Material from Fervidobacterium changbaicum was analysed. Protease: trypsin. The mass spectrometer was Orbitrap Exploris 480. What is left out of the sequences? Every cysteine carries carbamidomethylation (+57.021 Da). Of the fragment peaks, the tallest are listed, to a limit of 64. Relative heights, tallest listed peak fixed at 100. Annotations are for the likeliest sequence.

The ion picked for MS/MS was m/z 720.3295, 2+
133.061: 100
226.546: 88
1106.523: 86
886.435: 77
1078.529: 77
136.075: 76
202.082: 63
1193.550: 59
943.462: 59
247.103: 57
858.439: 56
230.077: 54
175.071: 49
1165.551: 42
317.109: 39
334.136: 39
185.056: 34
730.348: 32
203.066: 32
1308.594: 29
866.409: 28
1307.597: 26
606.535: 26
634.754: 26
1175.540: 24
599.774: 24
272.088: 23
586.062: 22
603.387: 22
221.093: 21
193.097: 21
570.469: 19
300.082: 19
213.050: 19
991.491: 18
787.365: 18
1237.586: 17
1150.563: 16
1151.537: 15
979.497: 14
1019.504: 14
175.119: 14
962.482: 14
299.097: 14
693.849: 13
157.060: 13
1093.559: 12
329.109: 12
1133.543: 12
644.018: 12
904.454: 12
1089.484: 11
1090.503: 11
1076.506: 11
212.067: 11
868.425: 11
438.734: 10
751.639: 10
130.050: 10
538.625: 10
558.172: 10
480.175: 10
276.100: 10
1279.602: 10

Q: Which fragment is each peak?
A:
133.061  y1+ +N
247.103  y2+ +N
334.136  y3+ +S
866.409  y8+
979.497  y9+ +L
1150.563  y11+ +GN
1237.586  y12+ +S
203.066  b2+ +DS
730.348  b7+
787.365  b8+ +G
886.435  b9+ +V
943.462  b10+ +G
1106.523  b11+ +Y
1193.550  b12+ +S
1307.597  b13+ +N
230.077  y2-NH3+
317.109  y3-NH3+
480.175  y4-NH3+
962.482  y9-NH3+
1076.506  y10-NH3+
1133.543  y11-NH3+
185.056  b2-H2O+
272.088  b3-H2O+
329.109  b4-H2O+
868.425  b9-H2O+
1089.484  b11-NH3+
1175.540  b12-H2O+
175.071  a2+
858.439  a9+
1078.529  a11+
1279.602  a13+
193.097  int. GY-CO
202.082  int. SN
221.093  int. GY
136.075  immonium Y
1308.594  b13+ M+1

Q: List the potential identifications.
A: DSSGNLRGVGYSNN [very strong]